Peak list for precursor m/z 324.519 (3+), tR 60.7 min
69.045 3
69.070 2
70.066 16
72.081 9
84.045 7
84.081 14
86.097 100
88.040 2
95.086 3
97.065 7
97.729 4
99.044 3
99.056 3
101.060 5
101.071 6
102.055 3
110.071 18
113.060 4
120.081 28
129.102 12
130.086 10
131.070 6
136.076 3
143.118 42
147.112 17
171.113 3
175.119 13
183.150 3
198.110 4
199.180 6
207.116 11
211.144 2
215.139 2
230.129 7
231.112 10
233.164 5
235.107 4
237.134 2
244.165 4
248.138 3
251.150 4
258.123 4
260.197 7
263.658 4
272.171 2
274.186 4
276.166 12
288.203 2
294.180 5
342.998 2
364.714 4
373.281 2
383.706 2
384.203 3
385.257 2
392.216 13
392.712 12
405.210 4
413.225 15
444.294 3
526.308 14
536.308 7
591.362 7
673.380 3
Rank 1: GLQFLHTR
Estimated confidence: 99%
Theoretical neutral mass: 970.5348 Da
Matched intensity: 57%
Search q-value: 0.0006
Precursor neutral mass: 970.535 Da
Stretches of unproven order: G1-L2
Ions assigned: 84.045 is Imm-Q-NH3 | 86.097 is Imm-L/I | 101.071 is Imm-Q | 110.071 is Imm-H | 120.081 is Imm-F | 143.118 is a2 | 171.113 is b2 | 175.119 is y1 | 198.110 is y3-H2O++ | 207.116 is y3++ | 251.150 is int. LH | 263.658 is y4++ | 276.166 is y2 | 392.216 is y6-H2O++ | 392.712 is y6-NH3++ | 413.225 is y3 | 526.308 is y4 | 673.380 is y5

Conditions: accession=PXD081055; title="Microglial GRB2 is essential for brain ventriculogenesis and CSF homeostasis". Sample origin: Mus musculus. Sample conditions: material: whole brain; genotype: microglia-specific Grb2 knockout (Cx3cr1-Cre Grb2 fl/fl); health: hydrocephalus. Protein cleavage by trypsin. Peptides were fragmented with HCD and the spectra were recorded on Q Exactive Plus.